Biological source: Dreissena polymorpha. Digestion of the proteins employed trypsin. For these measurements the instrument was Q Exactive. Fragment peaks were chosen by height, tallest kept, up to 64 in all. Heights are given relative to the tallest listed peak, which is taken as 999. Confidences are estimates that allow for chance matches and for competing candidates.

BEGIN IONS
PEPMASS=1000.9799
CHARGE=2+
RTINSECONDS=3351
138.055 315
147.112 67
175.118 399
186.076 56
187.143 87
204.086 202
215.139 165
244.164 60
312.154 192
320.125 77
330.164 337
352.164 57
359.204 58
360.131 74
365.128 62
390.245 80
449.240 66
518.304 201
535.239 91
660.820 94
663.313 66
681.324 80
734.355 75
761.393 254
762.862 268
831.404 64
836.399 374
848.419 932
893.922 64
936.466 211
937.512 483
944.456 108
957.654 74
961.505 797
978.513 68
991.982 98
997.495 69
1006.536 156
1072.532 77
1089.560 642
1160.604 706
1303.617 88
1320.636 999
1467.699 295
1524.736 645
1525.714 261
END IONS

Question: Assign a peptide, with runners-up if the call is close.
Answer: LTDFGFC(cam)AQLSNEQSKR
Probability: 99%

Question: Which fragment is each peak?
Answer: 175.12 is y(1)+ | 187.14 is a(2)+ | 215.14 is b(2)+ | 312.15 is b(3)-H2O+ | 320.13 is internal-DFG | 330.16 is b(3)+ | 352.16 is internal-FGF | 360.13 is internal-C(cam)AQ | 365.13 is internal-GFC(cam) | 390.25 is y(3)+ | 518.30 is y(4)+ | 660.82 is y(11)++ | 663.31 is b(6)-H2O+ | 681.32 is b(6)+ | 734.36 is y(12)++ | 761.39 is y(6)+ | 762.86 is y(13)++ | 831.40 is y(7)-NH3+ | 836.40 is y(14)++ | 848.42 is y(7)+ | 893.92 is y(15)++ | 961.51 is y(8)+ | 991.98 is prec-H2O++ | 1072.53 is y(9)-NH3+ | 1089.56 is y(9)+ | 1160.60 is y(10)+ | 1303.62 is y(11)-NH3+ | 1320.64 is y(11)+ | 1467.70 is y(12)+ | 1524.74 is y(13)+

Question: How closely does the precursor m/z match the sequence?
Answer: Theoretical m/z = 1000.9784, thus error = +1.5 ppm.

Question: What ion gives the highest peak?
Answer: Identity of m/z 1320.636: y(11)+ - the last 11 residues (CAQLSNEQSKR), charge 1+.

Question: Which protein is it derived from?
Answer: non-specific serine/threonine protein kinase (DPMN_004239, A0A9D4MPZ4), residues 348 to 364.

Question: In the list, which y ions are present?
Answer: y1, y3, y4, y6, y7, y8, y9, y10, y11, y12, y13, y14 and y15.